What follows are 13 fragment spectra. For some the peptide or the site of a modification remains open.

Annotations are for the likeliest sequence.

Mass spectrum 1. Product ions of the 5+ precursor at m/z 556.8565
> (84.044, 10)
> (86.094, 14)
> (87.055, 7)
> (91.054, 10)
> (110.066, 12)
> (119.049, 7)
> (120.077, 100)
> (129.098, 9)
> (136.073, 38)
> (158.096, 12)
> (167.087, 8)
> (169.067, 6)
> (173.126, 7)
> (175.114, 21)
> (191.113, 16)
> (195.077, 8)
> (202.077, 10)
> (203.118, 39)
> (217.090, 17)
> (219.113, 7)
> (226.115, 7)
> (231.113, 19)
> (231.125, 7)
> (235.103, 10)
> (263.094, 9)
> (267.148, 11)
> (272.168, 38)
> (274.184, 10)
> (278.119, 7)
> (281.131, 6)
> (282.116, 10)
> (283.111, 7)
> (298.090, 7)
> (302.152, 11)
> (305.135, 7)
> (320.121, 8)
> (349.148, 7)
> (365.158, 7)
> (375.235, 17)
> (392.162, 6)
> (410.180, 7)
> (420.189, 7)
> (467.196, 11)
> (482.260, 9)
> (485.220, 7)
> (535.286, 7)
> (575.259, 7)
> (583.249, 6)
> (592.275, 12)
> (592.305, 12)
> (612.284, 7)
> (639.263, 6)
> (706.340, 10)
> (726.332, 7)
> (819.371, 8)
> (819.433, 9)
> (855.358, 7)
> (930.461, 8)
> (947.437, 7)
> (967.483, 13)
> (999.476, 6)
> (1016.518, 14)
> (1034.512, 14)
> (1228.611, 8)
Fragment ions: 274.184 (y2+), 375.235 (y3+), 706.340 (y6+), 1034.512 (y9+), 231.113 (b2+), 302.152 (b3+), 575.259 (y5-NH3+), 930.461 (y8-NH3+), 203.118 (a2+), 84.044 (immonium Q-NH3), 86.094 (immonium L/I), 87.055 (immonium N)
Sequences that fit:
* MVAFSNYFFDTTQGHSQINGC[Carbamidomethyl]TVR (prob. 90%)

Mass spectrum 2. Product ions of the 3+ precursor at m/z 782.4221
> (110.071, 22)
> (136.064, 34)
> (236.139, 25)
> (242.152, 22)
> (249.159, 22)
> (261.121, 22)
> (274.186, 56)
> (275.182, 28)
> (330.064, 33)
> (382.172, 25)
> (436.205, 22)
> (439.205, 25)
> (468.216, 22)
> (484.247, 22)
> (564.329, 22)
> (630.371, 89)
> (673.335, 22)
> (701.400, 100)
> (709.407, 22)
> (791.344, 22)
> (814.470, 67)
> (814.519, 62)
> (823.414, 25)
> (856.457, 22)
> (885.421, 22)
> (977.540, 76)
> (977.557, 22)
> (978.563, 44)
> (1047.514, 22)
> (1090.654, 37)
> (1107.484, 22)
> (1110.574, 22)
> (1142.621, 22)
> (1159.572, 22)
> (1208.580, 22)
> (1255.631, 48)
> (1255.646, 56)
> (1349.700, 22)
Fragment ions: 274.186 (y2+), 630.371 (y5+), 701.400 (y6+), 814.470 (y7+), 977.540 (y8+), 1090.654 (y9+), 242.152 (b2+), 856.457 (b7+), 1255.631 (b11+), 709.407 (b6-H2O+)
Sequences that fit:
* LQELKDELGDNLYIAQLDVR (prob. 90%)

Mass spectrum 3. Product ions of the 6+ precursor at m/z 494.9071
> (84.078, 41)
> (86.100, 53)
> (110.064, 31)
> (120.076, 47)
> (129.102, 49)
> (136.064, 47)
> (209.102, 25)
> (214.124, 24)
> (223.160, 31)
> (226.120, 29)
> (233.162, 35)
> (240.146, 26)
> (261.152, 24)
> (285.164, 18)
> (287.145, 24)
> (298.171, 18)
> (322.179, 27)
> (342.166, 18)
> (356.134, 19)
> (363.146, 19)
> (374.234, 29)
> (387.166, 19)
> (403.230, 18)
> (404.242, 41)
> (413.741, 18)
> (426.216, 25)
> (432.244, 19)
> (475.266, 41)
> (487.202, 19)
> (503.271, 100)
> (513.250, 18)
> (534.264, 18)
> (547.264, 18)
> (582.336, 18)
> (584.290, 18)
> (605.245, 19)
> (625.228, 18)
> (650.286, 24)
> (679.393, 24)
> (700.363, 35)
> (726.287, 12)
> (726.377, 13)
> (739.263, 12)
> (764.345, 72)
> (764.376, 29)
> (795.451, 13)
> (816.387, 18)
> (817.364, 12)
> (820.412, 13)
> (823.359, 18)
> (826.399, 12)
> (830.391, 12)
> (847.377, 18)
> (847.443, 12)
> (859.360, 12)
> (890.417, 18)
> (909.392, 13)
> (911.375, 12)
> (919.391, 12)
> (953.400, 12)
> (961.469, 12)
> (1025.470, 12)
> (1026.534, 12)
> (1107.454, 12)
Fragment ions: 261.152 (y2+), 374.234 (y3+), 826.399 (y14++), 214.124 (b2+), 285.164 (b3+), 503.271 (b5+), 764.345 (b8+), 911.375 (b9+), 129.102 (y1-H2O+), 847.377 (b9-CH4SO+)
Sequences that fit:
* RGAFAM[Oxidation]GGM[Oxidation]AAFIPSKDEEHNNQVLNK (prob. 90%)

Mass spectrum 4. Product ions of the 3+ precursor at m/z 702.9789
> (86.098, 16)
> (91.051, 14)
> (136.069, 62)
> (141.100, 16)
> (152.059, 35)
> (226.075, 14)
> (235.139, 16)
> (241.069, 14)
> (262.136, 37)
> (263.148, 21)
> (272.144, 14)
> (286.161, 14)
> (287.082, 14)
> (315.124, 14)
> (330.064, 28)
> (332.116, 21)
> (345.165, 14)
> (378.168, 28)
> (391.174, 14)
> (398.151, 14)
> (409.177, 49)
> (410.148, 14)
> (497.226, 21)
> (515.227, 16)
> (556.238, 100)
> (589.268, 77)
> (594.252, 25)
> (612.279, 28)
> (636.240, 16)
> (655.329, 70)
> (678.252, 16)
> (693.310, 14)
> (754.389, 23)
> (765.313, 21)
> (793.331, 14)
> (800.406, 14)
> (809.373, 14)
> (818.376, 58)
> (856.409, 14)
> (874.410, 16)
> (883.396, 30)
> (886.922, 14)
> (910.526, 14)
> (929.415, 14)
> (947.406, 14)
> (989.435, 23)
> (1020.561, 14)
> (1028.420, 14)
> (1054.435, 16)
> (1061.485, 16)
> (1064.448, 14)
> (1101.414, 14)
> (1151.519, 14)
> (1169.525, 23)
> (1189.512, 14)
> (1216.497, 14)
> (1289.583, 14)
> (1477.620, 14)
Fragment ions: 262.136 (y2+), 409.177 (y3+), 556.238 (y4+), 818.376 (y6+), 947.406 (y7+), 378.168 (b3+), 874.410 (b7+), 989.435 (b8+), 929.415 (y7-H2O+), 1216.497 (y10-NH3+), 1477.620 (y12-H2O+), 594.252 (b5-H2O+), 1028.420 (b9-H2O+)
Sequences that fit:
* YVDFSYVDGNEYVFM[Oxidation]DK (prob. 99%)

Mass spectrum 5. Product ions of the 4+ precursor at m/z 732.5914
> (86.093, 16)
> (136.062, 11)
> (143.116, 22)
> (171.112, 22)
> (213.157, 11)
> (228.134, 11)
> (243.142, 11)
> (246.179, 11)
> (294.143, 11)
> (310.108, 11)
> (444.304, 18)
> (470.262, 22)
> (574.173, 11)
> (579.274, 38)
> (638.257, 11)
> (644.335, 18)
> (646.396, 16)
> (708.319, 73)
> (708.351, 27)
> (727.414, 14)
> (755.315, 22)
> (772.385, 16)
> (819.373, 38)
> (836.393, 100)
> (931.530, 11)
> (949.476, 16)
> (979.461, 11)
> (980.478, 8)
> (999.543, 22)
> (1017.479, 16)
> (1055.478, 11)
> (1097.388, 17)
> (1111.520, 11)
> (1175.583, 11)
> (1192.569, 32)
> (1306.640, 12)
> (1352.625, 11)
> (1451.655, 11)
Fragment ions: 246.179 (y2+), 579.274 (y5+), 708.319 (y6+), 836.393 (y7+), 949.476 (y8+), 1192.569 (y10+), 171.112 (b2+), 755.315 (b13++), 772.385 (y7-CH4SO+), 143.116 (a2+), 228.134 (NL internal), 470.262 (DQLL internal), 86.093 (immonium L/I)
Sequences that fit:
* AVIES[Phospho]ENSAERDQLLENLQEGM[Oxidation]EVK (prob. 50%)
* AVIESENS[Phospho]AERDQLLENLQEGM[Oxidation]EVK (prob. 40%)
The doubt is over which residue is modified.

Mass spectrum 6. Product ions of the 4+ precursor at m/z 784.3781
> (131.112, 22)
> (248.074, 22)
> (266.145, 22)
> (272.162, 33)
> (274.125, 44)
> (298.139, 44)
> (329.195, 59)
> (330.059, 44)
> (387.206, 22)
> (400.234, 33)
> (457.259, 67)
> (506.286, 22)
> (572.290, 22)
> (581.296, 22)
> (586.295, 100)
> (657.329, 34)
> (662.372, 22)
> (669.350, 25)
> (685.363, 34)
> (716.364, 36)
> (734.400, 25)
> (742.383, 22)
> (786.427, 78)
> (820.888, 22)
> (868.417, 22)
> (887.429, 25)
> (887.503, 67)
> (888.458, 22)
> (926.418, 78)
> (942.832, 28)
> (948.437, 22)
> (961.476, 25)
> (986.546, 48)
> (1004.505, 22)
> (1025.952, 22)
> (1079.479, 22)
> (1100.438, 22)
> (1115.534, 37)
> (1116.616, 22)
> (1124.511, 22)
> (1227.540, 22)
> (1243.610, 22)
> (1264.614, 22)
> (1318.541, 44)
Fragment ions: 329.195 (y3+), 400.234 (y4+), 457.259 (y5+), 586.295 (y6+), 685.363 (y7+), 786.427 (y8+), 986.546 (y10+), 274.125 (b2+), 387.206 (b3+), 734.400 (b6+), 926.418 (b16++), 1124.511 (b20++), 1227.540 (b11-H3PO4+), 961.476 (b18-H3PO4++)
Sequences that fit:
* IC[Carbamidomethyl]LFTVS[Phospho]DDGHLVAQDPAEVTTVEGAGPR (prob. 70%)
* IC[Carbamidomethyl]LFT[Phospho]VSDDGHLVAQDPAEVTTVEGAGPR (prob. 20%)
The doubt is over which residue is modified.

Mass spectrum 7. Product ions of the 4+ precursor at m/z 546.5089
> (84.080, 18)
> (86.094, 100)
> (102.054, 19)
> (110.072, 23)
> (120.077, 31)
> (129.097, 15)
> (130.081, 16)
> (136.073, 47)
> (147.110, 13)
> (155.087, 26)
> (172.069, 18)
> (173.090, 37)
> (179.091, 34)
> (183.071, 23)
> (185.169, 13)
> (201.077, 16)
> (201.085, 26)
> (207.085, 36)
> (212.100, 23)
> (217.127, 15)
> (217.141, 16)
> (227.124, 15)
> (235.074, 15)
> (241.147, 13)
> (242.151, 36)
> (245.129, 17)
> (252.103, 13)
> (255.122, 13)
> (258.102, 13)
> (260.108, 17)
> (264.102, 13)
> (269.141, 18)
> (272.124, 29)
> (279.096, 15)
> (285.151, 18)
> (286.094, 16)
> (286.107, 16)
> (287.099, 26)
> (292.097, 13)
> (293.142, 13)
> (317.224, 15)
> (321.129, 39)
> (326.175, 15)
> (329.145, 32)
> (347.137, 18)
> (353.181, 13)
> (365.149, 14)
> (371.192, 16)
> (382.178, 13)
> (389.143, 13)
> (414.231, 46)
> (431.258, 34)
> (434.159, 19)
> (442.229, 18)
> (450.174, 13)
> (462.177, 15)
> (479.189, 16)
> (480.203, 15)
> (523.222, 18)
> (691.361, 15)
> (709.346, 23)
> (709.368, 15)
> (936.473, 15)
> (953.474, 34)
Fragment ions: 147.110 (y1+), 317.224 (y3+), 431.258 (y4+), 709.346 (y6+), 953.474 (y8+), 201.085 (b2+), 272.124 (b3+), 329.145 (b4+), 442.229 (b5+), 414.231 (y4-NH3+), 173.090 (a2+), 242.151 (AGI internal), 287.099 (DNG internal), 371.192 (EAGI internal), 84.080 (immonium K-NH3), 86.094 (immonium L/I), 102.054 (immonium E), 110.072 (immonium H), 136.073 (immonium Y)
Sequences that fit:
* AEAGIVIS[Phospho]ASHNPFYDNGIK (prob. 60%)
* AEAGIVISAS[Phospho]HNPFYDNGIK (prob. 30%)
The doubt is over which residue is modified.

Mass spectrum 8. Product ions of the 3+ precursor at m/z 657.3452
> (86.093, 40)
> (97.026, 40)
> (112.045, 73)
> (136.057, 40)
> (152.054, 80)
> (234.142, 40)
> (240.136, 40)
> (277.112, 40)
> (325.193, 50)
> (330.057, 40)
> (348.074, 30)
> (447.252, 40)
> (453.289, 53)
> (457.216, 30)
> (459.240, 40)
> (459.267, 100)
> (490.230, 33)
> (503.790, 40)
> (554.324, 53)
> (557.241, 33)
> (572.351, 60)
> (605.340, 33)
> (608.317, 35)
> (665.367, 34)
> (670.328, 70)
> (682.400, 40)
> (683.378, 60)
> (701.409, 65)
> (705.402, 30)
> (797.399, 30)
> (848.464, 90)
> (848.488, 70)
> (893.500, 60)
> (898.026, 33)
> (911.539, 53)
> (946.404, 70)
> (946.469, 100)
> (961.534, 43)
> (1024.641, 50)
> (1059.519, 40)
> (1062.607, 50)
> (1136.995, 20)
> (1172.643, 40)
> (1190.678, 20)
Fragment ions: 557.241 (y5+), 670.328 (y6+), 1059.519 (y9+), 453.289 (b4+), 682.400 (b6+), 459.267 (y5-H3PO4+), 572.351 (y6-H3PO4+), 848.464 (y8-H3PO4+), 1062.607 (y10-H3PO4+), 240.136 (b2-NH3+), 665.367 (b6-NH3+), 893.500 (b8-H2O+), 447.252 (b8-H2O++), 503.790 (b9-H2O++), 325.193 (QPV internal)
Sequences that fit:
* KQPVTQQTLFELGSVS[Phospho]K (prob. 70%)
* KQPVTQQTLFELGS[Phospho]VSK (prob. 20%)
The doubt is over which residue is modified.

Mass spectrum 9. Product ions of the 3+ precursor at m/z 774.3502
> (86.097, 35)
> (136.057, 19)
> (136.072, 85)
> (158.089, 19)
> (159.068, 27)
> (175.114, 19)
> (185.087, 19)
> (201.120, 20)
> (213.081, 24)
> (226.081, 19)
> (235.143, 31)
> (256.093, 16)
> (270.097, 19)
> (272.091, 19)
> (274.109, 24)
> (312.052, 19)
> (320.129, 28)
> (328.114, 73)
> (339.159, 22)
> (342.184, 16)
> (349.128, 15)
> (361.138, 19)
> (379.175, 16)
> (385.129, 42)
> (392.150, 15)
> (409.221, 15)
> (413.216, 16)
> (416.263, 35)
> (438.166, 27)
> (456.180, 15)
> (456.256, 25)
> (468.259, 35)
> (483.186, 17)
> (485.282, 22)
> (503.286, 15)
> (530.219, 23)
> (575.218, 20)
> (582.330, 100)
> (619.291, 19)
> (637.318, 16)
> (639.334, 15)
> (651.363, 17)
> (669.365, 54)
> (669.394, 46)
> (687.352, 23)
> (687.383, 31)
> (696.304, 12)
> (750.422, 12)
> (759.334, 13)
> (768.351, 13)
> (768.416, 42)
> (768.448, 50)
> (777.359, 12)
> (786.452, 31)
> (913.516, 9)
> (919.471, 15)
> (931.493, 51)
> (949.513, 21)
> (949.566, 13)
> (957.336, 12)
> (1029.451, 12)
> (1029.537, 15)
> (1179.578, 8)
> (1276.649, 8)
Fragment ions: 416.263 (y3+), 274.109 (b3+), 361.138 (b4+), 485.282 (y4-H3PO4+), 582.330 (y5-H3PO4+), 669.365 (y6-H3PO4+), 768.448 (y7-H3PO4+), 931.493 (y8-H3PO4+), 256.093 (b3-H2O+), 768.351 (p-H2O+++), 328.114 (PDD internal), 86.097 (immonium L/I)
Sequences that fit:
* SADSSYLAGPDDIYVSPS[Phospho]QIR (prob. 55%)
* SADSSYLAGPDDIYVS[Phospho]PSQIR (prob. 10%)
* SADSS[Phospho]YLAGPDDIYVSPSQIR (prob. 10%)
* S[Phospho]ADSSYLAGPDDIYVSPSQIR (prob. 5%)
* another sequence or form (prob. 20%)
The doubt is over which residue is modified.

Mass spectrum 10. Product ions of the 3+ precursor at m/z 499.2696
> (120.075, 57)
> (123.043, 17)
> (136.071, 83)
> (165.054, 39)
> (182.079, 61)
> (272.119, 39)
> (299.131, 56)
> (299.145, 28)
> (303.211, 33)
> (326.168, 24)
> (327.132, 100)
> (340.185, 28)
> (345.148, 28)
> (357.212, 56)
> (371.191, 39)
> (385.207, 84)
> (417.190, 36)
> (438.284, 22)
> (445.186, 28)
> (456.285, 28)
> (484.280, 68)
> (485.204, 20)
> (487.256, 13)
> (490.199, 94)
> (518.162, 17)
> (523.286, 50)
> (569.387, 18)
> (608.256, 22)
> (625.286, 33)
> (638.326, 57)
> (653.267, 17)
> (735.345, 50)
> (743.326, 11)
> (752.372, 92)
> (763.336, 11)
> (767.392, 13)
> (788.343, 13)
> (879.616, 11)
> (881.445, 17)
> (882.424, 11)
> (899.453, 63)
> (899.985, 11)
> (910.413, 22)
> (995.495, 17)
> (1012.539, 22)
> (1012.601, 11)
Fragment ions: 523.286 (y5+), 638.326 (y6+), 752.372 (y7+), 272.119 (b3+), 385.207 (b4+), 484.280 (b5+), 735.345 (y7-NH3+), 995.495 (y9-NH3+), 357.212 (a4+), 456.285 (a5+)
Sequences that fit:
* VGDIVIFNDGYGVK (prob. 90%)

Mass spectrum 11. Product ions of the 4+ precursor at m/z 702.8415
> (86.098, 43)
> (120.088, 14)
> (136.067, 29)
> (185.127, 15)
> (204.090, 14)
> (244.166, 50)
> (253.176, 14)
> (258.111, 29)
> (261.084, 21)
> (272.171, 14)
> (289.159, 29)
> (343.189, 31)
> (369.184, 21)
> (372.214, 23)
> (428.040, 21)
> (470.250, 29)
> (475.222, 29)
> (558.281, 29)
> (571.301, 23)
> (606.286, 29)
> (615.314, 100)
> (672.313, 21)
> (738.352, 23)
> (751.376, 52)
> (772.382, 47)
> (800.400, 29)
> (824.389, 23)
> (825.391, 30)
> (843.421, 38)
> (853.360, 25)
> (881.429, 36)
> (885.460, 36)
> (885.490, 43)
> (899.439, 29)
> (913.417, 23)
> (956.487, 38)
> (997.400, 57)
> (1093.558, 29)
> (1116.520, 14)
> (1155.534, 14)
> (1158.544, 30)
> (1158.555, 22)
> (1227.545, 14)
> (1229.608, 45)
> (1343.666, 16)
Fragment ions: 244.166 (y2+), 558.281 (y5+), 615.314 (y6+), 853.360 (y8+), 997.400 (y10+), 885.460 (b7+), 956.487 (b8+), 1158.544 (b10+), 800.400 (b15++), 899.439 (y10-H3PO4+), 606.286 (b11-H2O++), 258.111 (AGE internal), 86.098 (immonium L/I)
Sequences that fit:
* LTHYEQLASDALAGEIVGSS[Phospho]AGGEQPK (prob. 60%)
* LTHYEQLASDALAGEIVGS[Phospho]SAGGEQPK (prob. 25%)
The doubt is over which residue is modified.

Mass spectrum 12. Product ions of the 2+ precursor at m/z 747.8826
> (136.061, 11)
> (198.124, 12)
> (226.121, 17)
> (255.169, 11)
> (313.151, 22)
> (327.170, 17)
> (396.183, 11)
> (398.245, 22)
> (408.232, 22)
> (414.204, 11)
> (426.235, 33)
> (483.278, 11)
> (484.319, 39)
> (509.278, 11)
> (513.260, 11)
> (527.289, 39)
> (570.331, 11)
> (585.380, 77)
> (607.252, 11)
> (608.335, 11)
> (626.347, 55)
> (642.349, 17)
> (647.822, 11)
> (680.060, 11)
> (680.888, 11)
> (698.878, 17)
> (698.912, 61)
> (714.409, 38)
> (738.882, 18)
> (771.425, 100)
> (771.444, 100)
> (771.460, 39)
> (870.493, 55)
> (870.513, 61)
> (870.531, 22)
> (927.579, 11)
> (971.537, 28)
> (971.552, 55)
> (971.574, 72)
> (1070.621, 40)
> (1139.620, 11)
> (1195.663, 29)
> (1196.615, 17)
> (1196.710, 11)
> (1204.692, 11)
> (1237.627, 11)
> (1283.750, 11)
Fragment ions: 484.319 (y4+), 585.380 (y5+), 714.409 (y6+), 771.444 (y7+), 870.513 (y8+), 971.552 (y9+), 1070.621 (y10+), 1237.627 (y11+), 647.822 (y12++), 1139.620 (y11-H3PO4+), 570.331 (y11-H3PO4++), 642.349 (y13-H3PO4++), 327.170 (b4-H3PO4+), 426.235 (b5-H3PO4+), 527.289 (b6-H3PO4+), 607.252 (b6-H2O+), 626.347 (b7-H3PO4+), 738.882 (p-H2O++)
Sequences that fit:
* LSGS[Phospho]VTVGETPVIR (prob. 75%)
* LS[Phospho]GSVTVGETPVIR (prob. 25%)
The doubt is over which residue is modified.

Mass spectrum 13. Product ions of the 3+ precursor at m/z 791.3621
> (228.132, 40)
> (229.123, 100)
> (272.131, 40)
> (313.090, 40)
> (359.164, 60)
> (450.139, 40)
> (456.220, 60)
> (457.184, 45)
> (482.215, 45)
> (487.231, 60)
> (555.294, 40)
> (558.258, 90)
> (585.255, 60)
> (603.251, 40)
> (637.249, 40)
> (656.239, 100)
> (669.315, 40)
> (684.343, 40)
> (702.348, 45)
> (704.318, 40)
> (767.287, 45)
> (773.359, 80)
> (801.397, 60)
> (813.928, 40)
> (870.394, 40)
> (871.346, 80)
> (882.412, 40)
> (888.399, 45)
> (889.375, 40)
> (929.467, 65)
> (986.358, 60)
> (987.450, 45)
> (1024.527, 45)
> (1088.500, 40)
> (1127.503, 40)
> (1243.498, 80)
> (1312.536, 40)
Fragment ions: 656.239 (y5+), 871.346 (y7+), 986.358 (y8+), 1243.498 (y11+), 603.251 (b6+), 801.397 (b8+), 929.467 (b9+), 272.131 (y2-H2O+), 359.164 (y3-H3PO4+), 487.231 (y4-H3PO4+), 558.258 (y5-H3PO4+), 773.359 (y7-H3PO4+), 987.450 (y9-H3PO4+), 1088.500 (y10-H3PO4+), 1312.536 (y12-H2O+), 585.255 (b6-H2O+), 1024.527 (b10-H2O+)
Sequences that fit:
* VETTDGVVQLSGTVDSQAQS[Phospho]DR (prob. 99%)

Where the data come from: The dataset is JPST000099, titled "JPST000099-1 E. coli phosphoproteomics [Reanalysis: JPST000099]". Species: Escherichia coli. The protein sample was treated with trypsin for digestion. These spectra were measured on TripleTOF 5600.